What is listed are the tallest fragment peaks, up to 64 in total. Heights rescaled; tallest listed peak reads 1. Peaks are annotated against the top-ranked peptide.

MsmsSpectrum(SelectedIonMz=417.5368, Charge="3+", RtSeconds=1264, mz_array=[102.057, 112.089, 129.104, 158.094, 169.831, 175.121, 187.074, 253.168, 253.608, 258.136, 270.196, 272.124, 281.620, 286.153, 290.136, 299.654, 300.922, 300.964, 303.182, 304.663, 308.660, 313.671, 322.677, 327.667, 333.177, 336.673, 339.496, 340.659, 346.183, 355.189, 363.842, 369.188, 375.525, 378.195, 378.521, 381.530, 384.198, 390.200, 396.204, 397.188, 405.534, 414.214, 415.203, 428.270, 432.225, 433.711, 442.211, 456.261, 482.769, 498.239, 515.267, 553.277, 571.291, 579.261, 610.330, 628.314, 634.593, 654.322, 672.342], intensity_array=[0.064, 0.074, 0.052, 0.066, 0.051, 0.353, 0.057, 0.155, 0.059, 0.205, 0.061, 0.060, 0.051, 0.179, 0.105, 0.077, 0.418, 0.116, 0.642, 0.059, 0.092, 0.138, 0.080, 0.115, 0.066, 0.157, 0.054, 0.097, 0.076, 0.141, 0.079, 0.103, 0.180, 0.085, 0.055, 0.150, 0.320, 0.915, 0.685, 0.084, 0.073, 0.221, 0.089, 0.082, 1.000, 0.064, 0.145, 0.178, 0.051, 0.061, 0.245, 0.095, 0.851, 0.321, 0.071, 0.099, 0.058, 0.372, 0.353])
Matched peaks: 175.121 y_1 +R, 303.182 y_2 +Q, 432.225 y_3 +E, 579.261 y_4 +M(+15.99), 290.136 y_4^2+, 340.659 y_5^2+ +T, 270.196 b_2 +LR, 456.261 b_4 +GE, 571.291 b_5 +D, 672.342 b_6 +T, 336.673 b_6^2+, 158.094 y_1-17, 286.153 y_2-17, 414.214 y_3-18, 415.203 y_3-17, 515.267 y_4-64, 258.136 y_4-64^2+, 281.620 y_4-17^2+, 308.660 y_5-64^2+, 253.168 b_2-17, 553.277 b_5-18, 654.322 b_6-18, 327.667 b_6-18^2+, 428.270 a_4, 396.204 parent-64^3+, 187.074 int(GE), 102.057 Imm-E, 112.089 Imm-R-17
Putative peptide: LRGEDTM(+15.99)EQR (0.99)
PTMs: oxidation on M7
Elemental formula: C48H83N17O20S
Monoisotopic mass: 1249.5721 Da
Mass error: +13.1 ppm
Matched intensity: 63%
Bonds covered: 7 of 9
Precursor neutral mass: 1249.589 Da

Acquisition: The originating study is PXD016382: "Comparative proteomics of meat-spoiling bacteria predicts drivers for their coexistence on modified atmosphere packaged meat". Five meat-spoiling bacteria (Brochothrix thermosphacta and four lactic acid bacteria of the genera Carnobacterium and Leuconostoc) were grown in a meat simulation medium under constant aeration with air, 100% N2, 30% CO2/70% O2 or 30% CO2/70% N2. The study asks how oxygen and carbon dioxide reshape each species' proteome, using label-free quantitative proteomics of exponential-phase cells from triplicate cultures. Sample details: material: bacterial cells; medium: meat simulation medium; time: exponential growth phase. Protease for the digest: trypsin. Acquired on Q Exactive HF-X with HCD.